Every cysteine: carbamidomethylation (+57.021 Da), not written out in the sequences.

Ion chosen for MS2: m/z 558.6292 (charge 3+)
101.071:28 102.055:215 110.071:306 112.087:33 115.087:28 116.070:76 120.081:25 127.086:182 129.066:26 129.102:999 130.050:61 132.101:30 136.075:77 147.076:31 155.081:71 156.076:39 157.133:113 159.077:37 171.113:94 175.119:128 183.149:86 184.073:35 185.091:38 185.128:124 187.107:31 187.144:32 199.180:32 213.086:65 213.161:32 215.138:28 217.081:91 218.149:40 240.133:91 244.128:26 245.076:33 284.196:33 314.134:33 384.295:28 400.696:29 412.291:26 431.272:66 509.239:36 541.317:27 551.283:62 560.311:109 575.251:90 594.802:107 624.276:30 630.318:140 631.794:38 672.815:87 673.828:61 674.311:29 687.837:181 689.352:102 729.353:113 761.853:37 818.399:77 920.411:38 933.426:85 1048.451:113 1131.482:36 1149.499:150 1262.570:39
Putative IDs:
- KVAILTDDEEEQKR, 99%
PTMs: none; Chemical formula: C70H120N20O27; Calculated mass: 1672.8632 Da; Mass error: +1.5 ppm; Observed mass: 1672.866 Da
What each peak is:
101.071,imm Q
102.055,imm E
112.087,imm R-NH3
175.119,y1
284.196,int. VAI
384.295,a4
400.696,y6-H2O^2+
412.291,b4
431.272,y3
560.311,y4
575.251,y9^2+
631.794,y10^2+
689.352,y5
818.399,y6
933.426,y7
1048.451,y8
1131.482,y9-H2O
1149.499,y9
1262.570,y10

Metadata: Sample origin: Homo sapiens. Recorded for this sample: strain: EBV-transformed B-lymphoblastoid cell line; material: cells; medium: RPMI with 10% fetal calf serum; extract: HLA-DQ bound peptides, anti-DQ affinity purification and acid elution; method: nano-LC C18, Q Exactive data-dependent acquisition, positive mode. MS2 fragmentation method: HCD.